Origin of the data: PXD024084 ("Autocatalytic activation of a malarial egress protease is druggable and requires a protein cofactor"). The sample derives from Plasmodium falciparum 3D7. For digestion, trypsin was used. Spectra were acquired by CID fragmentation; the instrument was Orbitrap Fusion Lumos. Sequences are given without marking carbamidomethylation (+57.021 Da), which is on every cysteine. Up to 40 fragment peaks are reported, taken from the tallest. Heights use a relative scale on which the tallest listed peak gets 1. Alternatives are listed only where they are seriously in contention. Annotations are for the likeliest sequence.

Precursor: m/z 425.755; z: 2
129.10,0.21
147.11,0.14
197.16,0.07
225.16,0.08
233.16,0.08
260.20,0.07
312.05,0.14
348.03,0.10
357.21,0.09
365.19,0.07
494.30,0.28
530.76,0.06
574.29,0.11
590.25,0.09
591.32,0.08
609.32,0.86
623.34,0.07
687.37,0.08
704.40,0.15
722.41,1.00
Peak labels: 147.11 [y1]; 260.20 [y2]; 494.30 [y4]; 609.32 [y5]; 722.41 [y6]; 357.21 [b3]; 591.32 [b5]; 704.40 [b6]; 129.10 [y1-H2O]; 225.16 [b2-NH3]; 574.29 [b5-NH3]; 687.37 [b6-NH3]
Proposed peptides:
1. KLDAYLK | 80%